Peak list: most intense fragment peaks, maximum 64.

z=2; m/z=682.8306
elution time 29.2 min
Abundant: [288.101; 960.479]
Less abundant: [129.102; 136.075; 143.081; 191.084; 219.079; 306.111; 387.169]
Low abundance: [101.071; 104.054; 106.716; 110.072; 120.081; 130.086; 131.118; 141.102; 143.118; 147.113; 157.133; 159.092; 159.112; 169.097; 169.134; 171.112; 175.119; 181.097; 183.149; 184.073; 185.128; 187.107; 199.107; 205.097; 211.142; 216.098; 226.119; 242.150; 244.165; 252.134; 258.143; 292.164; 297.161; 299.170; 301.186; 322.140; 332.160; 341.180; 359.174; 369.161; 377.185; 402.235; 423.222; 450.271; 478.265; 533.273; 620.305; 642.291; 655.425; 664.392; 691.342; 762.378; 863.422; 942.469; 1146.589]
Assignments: {"104.054": "imm M", "129.102": "y1-H2O", "130.086": "y1-NH3", "143.081": "int AA", "147.113": "y1", "159.112": "int SV-CO", "169.097": "int SV-H2O", "171.112": "int PT-CO", "181.097": "int PT-H2O", "187.107": "int SV", "191.084": "a2", "199.107": "int PT", "219.079": "b2", "244.165": "y2", "288.101": "b3-H2O", "301.186": "y3", "306.111": "b3", "341.180": "int PTAA", "387.169": "b4-H2O", "402.235": "y4", "533.273": "y5", "620.305": "y6", "691.342": "y7", "762.378": "y8", "863.422": "y9", "942.469": "y10-H2O", "960.479": "y10", "1146.589": "y12"}
Sequence: SMSVPTAASMTGPK
Confidence in the match: near certain, 99%
Modified residues: none
Calculated monoisotopic mass: 1363.6476 Da
Error: -0.7 ppm
Explained intensity: 78%
Cleavages seen: 12 of 13
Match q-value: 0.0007

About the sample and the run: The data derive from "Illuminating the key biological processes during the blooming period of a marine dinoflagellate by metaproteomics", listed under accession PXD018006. Species of origin: Prorocentrum donghaiense. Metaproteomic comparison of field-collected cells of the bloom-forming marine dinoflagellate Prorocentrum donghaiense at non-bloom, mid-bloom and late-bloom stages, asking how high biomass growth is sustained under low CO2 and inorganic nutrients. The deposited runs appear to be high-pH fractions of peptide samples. Recorded for this sample: material: cells (field phytoplankton); setting: coastal sea, dinoflagellate bloom area; extract: tryptic peptides, high-pH reversed-phase fraction. Protease used: trypsin. Fragmentation was carried out by HCD, with Q Exactive HF as the instrument.